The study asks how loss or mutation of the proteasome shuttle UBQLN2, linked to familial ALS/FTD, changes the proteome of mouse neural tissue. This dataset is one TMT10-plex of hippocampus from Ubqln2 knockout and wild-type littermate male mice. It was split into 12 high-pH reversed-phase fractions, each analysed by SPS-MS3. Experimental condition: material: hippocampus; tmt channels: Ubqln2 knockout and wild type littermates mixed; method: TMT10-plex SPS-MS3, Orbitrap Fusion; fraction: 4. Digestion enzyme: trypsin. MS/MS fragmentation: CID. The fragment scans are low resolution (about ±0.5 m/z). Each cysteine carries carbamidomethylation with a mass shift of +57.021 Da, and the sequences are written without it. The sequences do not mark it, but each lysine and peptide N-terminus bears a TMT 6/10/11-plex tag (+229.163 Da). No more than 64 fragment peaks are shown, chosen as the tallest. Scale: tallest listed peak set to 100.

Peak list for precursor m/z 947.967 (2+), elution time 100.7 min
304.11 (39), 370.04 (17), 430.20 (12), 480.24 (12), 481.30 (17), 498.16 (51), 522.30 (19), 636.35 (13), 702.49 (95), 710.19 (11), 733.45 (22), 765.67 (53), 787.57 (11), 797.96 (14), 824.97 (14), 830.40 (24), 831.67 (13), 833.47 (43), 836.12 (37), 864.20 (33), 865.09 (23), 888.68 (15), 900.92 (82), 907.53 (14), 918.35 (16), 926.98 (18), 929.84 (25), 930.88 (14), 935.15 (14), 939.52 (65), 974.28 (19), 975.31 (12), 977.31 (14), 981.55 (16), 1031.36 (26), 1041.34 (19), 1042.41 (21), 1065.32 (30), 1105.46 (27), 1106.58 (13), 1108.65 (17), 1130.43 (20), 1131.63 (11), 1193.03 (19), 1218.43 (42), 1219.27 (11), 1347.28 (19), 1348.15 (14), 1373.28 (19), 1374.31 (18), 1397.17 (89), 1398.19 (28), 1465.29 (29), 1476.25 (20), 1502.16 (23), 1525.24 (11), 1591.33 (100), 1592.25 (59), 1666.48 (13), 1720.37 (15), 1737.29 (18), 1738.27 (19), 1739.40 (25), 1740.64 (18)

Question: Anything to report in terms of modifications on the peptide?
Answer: Modifications to report: none.

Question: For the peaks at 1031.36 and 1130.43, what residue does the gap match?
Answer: A difference of 99.07 is observed; it matches valine (V), residue mass 99.07.

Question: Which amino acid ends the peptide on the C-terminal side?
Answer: R = arginine.

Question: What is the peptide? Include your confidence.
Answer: YENEVLQLEEDER
Confidence in the match: high, 99%
Close rivals: none

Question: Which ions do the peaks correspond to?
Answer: b8 = 1218.43, y2 = 304.11, b5 = 864.20, b7 = 1105.46, y8 = 1031.36, b5+i = 865.09, y9 = 1130.43, b2 = 522.30, y7 = 918.35, b6 = 977.31, b3 = 636.35, b7+i = 1106.58, b8+i = 1219.27, y9+i = 1131.63

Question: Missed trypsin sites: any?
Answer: It has none.

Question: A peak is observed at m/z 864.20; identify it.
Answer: The signal at m/z 864.20 is annotated b5: the first 5 residues (YENEV), charge 1+.

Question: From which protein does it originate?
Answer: Sodium channel regulatory subunit beta-1 (SCN1B, Q07699, Homo sapiens), residues 73 to 85 (other genes whose proteins hold it: 1).